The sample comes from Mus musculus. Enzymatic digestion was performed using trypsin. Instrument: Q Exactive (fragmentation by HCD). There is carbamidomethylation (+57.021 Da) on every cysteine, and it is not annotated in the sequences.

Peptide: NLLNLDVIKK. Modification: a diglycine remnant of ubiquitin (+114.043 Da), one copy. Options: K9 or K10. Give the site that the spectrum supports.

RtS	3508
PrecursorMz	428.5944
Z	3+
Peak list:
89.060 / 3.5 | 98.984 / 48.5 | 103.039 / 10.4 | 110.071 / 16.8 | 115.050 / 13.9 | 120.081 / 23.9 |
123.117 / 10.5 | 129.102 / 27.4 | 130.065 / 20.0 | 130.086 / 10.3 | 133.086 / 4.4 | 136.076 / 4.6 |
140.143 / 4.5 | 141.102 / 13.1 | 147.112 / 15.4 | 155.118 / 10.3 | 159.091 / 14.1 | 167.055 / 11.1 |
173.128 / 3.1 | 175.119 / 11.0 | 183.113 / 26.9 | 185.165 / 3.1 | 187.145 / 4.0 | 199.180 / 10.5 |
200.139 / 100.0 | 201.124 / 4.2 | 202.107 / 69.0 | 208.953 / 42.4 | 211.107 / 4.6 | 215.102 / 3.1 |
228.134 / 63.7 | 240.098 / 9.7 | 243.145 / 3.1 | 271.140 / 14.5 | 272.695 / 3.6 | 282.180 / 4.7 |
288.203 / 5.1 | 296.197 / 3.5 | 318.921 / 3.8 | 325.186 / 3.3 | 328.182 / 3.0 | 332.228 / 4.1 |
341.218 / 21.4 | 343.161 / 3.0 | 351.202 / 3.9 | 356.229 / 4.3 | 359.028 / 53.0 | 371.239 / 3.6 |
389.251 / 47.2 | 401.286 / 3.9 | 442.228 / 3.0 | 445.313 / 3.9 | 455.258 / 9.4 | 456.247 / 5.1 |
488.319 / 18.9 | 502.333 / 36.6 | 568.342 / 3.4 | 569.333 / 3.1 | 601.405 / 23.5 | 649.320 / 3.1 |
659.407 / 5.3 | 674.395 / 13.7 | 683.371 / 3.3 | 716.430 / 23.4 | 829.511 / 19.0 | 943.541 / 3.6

K9 fits y1 at 147.112 and b9^2 at 569.333; the alternative, K10, fails to. It is on K9, making the peptide NLLNLDVIK(gg)K.

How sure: near certain
Peak identities:
200.139,a2
228.134,b2
389.251,y2
502.333,y3
129.102,y1-H2O
601.405,y4
716.430,y5
341.218,b3
829.511,y6
147.112,y1
130.086,y1-NH3
455.258,b4
456.247,int. LNLD
211.107,b2-NH3
371.239,y2-H2O
568.342,b5
683.371,b6
569.333,b9^2
343.161,int. NLD
442.228,int. NLDV